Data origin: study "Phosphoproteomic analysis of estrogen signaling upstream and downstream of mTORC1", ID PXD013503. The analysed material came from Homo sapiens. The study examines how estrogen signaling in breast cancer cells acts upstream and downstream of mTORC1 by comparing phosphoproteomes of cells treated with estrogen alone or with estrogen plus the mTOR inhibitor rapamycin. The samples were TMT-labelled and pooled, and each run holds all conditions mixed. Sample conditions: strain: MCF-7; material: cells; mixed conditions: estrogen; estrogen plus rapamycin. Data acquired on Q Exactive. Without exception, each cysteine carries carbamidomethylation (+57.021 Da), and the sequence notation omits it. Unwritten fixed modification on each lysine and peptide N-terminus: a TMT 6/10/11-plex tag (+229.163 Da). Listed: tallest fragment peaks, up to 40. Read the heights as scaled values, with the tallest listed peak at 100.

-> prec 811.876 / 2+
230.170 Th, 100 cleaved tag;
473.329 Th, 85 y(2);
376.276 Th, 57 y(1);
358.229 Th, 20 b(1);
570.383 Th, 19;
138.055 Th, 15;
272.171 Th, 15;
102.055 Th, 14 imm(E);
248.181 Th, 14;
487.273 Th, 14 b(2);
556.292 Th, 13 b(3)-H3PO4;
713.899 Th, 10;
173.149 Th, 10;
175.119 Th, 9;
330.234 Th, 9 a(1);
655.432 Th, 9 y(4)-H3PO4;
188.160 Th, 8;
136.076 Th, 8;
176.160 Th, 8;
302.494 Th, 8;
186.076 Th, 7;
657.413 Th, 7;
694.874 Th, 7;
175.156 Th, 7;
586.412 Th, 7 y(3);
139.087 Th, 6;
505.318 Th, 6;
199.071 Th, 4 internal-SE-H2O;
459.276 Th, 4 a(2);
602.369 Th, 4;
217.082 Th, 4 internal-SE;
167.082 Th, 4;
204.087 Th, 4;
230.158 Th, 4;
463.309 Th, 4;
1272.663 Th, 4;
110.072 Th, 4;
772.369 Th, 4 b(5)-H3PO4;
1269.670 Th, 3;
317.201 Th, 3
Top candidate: QES(ph)SES(ph)LPK
P(correct): 0.90
Could also be: QESS(ph)ES(ph)LPK (0.05)
Formula: C57[13C]8H111N13[15N]2O28P2
Explained intensity: 63%
Backbone bonds with an ion: 5 of 8
Protein: Activating transcription factor 7-interacting protein 1 (ATF7IP, Q6VMQ6)
Protein's organism: Homo sapiens
Stretches of unproven order: S3-S6